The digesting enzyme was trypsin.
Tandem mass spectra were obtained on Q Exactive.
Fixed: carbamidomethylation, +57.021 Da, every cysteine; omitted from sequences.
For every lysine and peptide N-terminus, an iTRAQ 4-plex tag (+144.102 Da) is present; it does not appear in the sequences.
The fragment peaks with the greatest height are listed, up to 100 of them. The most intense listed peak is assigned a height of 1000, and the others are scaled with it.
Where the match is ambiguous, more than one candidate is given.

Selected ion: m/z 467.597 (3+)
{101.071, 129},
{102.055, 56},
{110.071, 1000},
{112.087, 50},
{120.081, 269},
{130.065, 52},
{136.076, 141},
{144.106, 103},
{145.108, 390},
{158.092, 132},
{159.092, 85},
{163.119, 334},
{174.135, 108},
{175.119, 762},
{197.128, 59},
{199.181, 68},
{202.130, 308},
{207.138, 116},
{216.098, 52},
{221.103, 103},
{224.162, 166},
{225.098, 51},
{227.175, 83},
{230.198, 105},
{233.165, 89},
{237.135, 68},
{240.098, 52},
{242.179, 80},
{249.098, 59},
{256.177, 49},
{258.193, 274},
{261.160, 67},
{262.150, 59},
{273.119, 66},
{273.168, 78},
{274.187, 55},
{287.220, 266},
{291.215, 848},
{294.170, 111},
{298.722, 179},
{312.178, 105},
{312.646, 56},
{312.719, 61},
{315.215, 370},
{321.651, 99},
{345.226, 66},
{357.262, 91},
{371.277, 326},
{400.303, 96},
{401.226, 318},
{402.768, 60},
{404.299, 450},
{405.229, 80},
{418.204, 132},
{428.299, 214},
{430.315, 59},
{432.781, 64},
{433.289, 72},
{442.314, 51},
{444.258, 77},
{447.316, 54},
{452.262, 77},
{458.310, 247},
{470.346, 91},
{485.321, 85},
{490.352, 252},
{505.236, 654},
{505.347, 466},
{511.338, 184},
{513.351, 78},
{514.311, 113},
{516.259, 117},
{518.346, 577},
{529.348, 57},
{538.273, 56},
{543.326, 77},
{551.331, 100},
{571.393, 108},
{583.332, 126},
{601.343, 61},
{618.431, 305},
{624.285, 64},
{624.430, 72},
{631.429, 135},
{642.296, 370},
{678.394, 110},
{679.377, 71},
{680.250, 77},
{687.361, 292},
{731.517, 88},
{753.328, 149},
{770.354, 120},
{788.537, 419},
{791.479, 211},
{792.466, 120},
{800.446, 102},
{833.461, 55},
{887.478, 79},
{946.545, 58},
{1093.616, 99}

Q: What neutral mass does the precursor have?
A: 1399.769 Da, obtained as 3 × (m/z − 1.00728).

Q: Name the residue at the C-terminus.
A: That is arginine (R).

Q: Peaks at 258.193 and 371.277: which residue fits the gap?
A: The difference is 113.084, which corresponds to leucine or isoleucine (L/I), residue mass 113.084.

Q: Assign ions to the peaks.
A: 175.119: y(1) +R; 418.204: y(3) +QD; 505.236: y(4) +S; 642.296: y(5) +H; 321.651: y(5)^2; 770.354: y(6) +Q; 258.193: b(1) +I; 371.277: b(2) +L; 518.346: b(3) +F; 631.429: b(4) +L; 158.092: y(1)-NH3; 273.119: y(2)-NH3; 624.285: y(5)-H2O; 312.646: y(5)-H2O^2; 753.328: y(6)-NH3; 230.198: a(1); 490.352: a(3); 101.071: immonium Q; 110.071: immonium H; 112.087: immonium R-NH3; 120.081: immonium F; 145.108: tag ion

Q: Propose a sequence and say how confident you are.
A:
1. ILFLQHSQDR [secure]

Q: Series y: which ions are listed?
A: y1, y3, y4, y5 and y6.

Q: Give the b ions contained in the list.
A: b1, b2, b3 and b4.

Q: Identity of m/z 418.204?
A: The ion observed at m/z 418.204 is y(3). It represents the last 3 residues (QDR), charge 1+.